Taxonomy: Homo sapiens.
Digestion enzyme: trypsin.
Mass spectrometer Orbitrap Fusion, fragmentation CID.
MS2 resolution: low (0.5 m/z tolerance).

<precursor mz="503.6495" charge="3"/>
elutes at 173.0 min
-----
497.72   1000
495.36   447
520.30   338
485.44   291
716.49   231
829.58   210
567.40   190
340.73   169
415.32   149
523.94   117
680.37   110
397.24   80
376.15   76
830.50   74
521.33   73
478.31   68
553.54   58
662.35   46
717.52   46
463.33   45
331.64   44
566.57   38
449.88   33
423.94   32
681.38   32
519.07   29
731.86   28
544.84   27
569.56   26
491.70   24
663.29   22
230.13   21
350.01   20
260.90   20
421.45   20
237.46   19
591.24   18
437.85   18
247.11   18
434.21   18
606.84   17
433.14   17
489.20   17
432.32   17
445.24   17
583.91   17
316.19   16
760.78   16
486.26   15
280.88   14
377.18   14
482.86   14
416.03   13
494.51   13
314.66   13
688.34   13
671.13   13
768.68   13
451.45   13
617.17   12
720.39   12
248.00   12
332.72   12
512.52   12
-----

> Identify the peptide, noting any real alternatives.
- (+229.16)-LLLFIC(+57.02)GSK(+229.16)	almost certain

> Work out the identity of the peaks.
376.15 y1+, 463.33 y2+, 520.30 y3+, 680.37 y4+, 340.73 y4++, 397.24 y5++, 569.56 b3+, 716.49 b4+, 829.58 b5+, 415.32 b5++, 495.36 b6++, 523.94 b7++, 567.40 b8++, 662.35 y4-H2O+, 497.72 parent-H2O+++, 377.18 y1+ M+1, 521.33 y3+ M+1, 681.38 y4+ M+1, 717.52 b4+ M+1, 830.50 b5+ M+1

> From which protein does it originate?
E3 ubiquitin-protein ligase UBR4 (UBR4, Q5T4S7), residues 3213 to 3221.

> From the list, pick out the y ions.
y1, y2, y3, y4 and y5.

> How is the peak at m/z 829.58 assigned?
m/z 829.58 is labelled b5+, which refers to the first 5 residues (LLLFI), charge 1+.

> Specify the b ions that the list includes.
b3, b4, b5, b6, b7 and b8.